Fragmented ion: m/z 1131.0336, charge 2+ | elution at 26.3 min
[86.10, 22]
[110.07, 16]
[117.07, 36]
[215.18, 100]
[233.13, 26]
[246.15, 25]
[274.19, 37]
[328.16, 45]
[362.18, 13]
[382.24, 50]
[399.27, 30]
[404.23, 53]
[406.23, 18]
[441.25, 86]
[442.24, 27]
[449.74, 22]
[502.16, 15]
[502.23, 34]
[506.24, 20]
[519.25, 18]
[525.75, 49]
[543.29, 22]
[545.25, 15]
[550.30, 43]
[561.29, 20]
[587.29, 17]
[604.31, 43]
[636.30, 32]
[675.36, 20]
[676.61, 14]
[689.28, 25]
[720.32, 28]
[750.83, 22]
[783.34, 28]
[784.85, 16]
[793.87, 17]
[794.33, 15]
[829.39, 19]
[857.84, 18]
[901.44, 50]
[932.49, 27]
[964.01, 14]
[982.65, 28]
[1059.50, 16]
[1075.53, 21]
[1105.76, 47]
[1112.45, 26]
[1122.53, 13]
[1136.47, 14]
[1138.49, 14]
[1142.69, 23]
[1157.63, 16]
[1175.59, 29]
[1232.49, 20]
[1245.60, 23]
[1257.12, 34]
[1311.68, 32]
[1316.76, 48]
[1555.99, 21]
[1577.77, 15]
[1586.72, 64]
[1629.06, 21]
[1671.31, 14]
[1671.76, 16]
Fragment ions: y2+ at 274.19, y9++ at 543.29, y10+ at 1245.60, y13+ at 1586.72, y13++ at 793.87, y14++ at 829.39, b3+ at 328.16, b4+ at 441.25, b5+ at 604.31, b6+ at 675.36, b8+ at 901.44, y13-H2O++ at 784.85, b5-NH3+ at 587.29, p-NH3++ at 1122.53, internal PEDC[+57.0215] at 502.16, Imm-L/I at 86.10
Ranked matches:
* [+43.0058]-IGNIYAPEDC[+57.0215]PDLC[+57.0215]VNIVR - 40%

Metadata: Cleavage enzyme: trypsin. Ions fragmented via CID.